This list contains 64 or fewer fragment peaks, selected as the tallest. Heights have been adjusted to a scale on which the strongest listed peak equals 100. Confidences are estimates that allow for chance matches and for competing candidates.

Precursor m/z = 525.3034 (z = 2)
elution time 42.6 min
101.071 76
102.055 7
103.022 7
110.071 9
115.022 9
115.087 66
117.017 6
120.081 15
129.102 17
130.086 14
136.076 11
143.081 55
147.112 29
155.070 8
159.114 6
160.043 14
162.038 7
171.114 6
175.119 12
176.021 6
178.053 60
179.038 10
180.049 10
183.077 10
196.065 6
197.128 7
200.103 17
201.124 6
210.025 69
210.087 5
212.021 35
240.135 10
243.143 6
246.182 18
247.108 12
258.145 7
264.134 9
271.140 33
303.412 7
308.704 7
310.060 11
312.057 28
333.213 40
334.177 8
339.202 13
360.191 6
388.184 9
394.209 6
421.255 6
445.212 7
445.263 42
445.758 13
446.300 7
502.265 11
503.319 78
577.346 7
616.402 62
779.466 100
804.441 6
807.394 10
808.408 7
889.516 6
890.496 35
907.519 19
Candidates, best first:
  AAQYLGLSVK, 0.99
Mods: none; Molecular formula: C48H80N12O14; Theoretical neutral mass: 1048.5917 Da; Matched intensity: 62%; Backbone bonds with an ion: 8 of 9; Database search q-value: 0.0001; Neutral mass: 1048.592 Da; Order taken from the database: none
Identified fragments: y1 at 147.112; y2 at 246.182; y3 at 333.213; y4 at 446.300; y5 at 503.319; y6 at 616.402; y6++ at 308.704; y7 at 779.466; y8 at 907.519; b2 at 143.081; b3 at 271.140; y1-H2O at 129.102; y1-NH3 at 130.086; y8-H2O at 889.516; y8-NH3 at 890.496; y8-H2O++ at 445.263; y8-NH3++ at 445.758; a2 at 115.087; a3 at 243.143; internal-LG at 171.114; internal-AQ at 200.103; internal-LS at 201.124; internal-GLS-H2O at 240.135; internal-GLS at 258.145; internal-YLG at 334.177; imm(Q) at 101.071; imm(Y) at 136.076

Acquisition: Protein cleavage by trypsin. Mass spectrometer Q Exactive, fragmentation HCD.